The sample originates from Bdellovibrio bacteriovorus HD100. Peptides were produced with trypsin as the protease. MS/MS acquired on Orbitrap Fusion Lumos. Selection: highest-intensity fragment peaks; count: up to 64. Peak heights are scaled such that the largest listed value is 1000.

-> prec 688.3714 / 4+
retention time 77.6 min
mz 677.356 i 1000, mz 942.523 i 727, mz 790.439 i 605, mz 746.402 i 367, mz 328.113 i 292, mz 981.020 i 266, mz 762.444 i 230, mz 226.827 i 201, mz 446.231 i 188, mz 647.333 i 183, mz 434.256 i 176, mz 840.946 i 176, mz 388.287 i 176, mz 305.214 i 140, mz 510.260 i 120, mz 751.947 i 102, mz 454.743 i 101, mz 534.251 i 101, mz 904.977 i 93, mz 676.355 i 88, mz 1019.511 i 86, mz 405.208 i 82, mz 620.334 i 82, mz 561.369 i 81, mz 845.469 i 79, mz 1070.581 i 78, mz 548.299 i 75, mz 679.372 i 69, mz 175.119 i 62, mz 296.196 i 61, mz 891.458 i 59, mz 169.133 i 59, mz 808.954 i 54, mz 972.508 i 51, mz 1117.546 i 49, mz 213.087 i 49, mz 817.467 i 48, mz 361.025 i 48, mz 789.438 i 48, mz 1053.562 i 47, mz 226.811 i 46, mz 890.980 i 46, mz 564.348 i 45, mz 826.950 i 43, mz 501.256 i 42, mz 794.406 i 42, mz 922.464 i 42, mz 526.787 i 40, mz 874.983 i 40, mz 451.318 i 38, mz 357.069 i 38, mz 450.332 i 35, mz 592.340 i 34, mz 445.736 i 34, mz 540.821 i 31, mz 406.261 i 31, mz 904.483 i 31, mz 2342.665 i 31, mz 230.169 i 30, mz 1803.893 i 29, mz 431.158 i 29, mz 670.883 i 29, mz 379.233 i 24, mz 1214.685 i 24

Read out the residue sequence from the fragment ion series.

In neutral form, the 4+ precursor at m/z 688.3714 has a mass of 2749.456 Da.

y-ion ladder, read starting at the C-terminus, from H2O plus a proton (19.018):
y1 175.119: +156.101 = R
y3 405.208: +230.089 = a gap (could be E + T, or M + V, in either order)
y4 534.251: +129.043 = E
y5 647.333: +113.082 = L/I
y6 746.402: +99.069 = V
y7 845.469: +99.067 = V
y8 942.523: +97.054 = P
y9 1070.581: +128.058 = Q
From: last y ion; to: whole peptide (MH+); difference: 1679.88 = a gap of unknown composition

Stepping through the b ions from the N-terminus, beginning from a proton (1.007):
b1 434.256: +433.249 = E with the terminal +304.21
b2 620.334: +186.078 = W
b3 677.356: +57.022 = G
b4 790.439: +113.083 = L/I
b? 1117.546: +327.107 = a gap of unknown composition

Between the cleavages of b 1117.546 and y 1070.581, by the precursor mass: 563.34 = a gap (could be K(+304.21) + M, in either order)

Result: [TMTpro]-EWGL<gap 327.107><gap 563.34>QPVVLE<gap 230.089>R, incomplete where a mass is shown. L stands for leucine or isoleucine, which have the same mass.

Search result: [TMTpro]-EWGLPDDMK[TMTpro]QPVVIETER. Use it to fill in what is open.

PDD weighs 327.107, for the gap of 327.107.
MK[TMTpro] weighs 563.343, for the gap of 563.34.
TE weighs 230.090, for the gap of 230.089.
The peptide's calculated mass is 2749.461 Da.

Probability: 0.99
Peaks accounted for: b3 677.36, y8 942.52, b4 790.44, y6 746.40, int(PDD) 328.11, y14^2 981.02, a4 762.44, y5 647.33, b1 434.26, b9^2 840.95, cleaved tag 305.21, y10^2 751.95, y4 534.25, b10^2 904.98, int(PDDMK[TMTpro]Q) 1019.51, y3 405.21, b2 620.33, int(K[TMTpro]Q) 561.37, y7 845.47, y9 1070.58, int(DMK[TMTpro]) 679.37, y1 175.12, int(PVV) 296.20, int(PDDMK[TMTpro]) 891.46, y11-NH3^2 808.95, y14-NH3^2 972.51, b7 1117.55, int(PD) 213.09, y11^2 817.47, y9-NH3 1053.56, int(MK[TMTpro]) 564.35, int(DDMK[TMTpro]) 794.41, y9-H2O^2 526.79, y12^2 874.98, a2 592.34, a1 406.26